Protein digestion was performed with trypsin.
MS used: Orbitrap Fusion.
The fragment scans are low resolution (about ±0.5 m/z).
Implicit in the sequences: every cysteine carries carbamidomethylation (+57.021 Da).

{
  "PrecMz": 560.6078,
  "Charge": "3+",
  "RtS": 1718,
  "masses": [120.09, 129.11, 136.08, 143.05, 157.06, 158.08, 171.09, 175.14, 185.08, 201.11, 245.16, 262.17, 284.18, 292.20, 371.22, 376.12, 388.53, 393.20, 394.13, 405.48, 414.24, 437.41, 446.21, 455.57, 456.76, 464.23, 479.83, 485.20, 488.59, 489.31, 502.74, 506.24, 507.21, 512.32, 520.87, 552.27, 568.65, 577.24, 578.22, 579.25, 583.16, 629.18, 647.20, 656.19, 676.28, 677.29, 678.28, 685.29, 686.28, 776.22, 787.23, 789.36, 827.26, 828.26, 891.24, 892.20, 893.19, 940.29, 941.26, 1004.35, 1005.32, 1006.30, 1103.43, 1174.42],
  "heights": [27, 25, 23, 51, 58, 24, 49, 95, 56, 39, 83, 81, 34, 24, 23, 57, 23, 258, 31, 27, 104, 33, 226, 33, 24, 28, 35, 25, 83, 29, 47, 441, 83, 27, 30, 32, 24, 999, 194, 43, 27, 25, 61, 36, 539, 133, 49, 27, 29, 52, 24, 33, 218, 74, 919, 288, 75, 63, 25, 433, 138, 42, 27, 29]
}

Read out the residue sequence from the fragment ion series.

Taking the precursor at m/z 560.6078 with its charge of 3+, we get a neutral mass of 1678.802 Da.

From the C-terminus, the y series, with water plus one proton (19.018) as its origin:
y1 175.14: +156.12 = R
y2 262.17: +87.03 = S
y3 393.20: +131.03 = M
y4 506.24: +113.04 = L/I
y5 577.24: +71.00 = A
y6 676.28: +99.04 = V
y7 789.36: +113.08 = L/I
End of the y ladder to MH+: 890.45 = a gap of unknown composition

From the N-terminus, the b series, with one proton (1.007) as its origin:
b? 647.20: +646.19 = a gap of unknown composition
b? 776.22: +129.02 = E
b? 891.24: +115.02 = D
b? 1004.35: +113.11 = L/I
b? 1103.43: +99.08 = V
b? 1174.42: +70.99 = A

These steps get as far as (646.19 Da)EDLVALMSR, leaving the gaps open. L stands for leucine or isoleucine, which have the same mass.

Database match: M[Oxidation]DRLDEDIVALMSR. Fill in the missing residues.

646.19 = M[Oxidation]DRLD (calculated 646.274)
The peptide's calculated mass is 1678.802 Da.

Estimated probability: 0.99
Peak assignments: 175.14 = y1, 262.17 = y2, 393.20 = y3, 506.24 = y4, 577.24 = y5, 676.28 = y6, 789.36 = y7, 647.20 = b5, 776.22 = b6, 891.24 = b7, 446.21 = b7++, 1004.35 = b8, 502.74 = b8++, 1103.43 = b9, 552.27 = b9++, 1174.42 = b10, 157.06 = y1-H2O, 376.12 = y3-NH3, 629.18 = b5-H2O, 394.13 = y3 M+1, 507.21 = y4 M+1, 578.22 = y5 M+1, 677.29 = y6 M+1, 892.20 = b7 M+1, 1005.32 = b8 M+1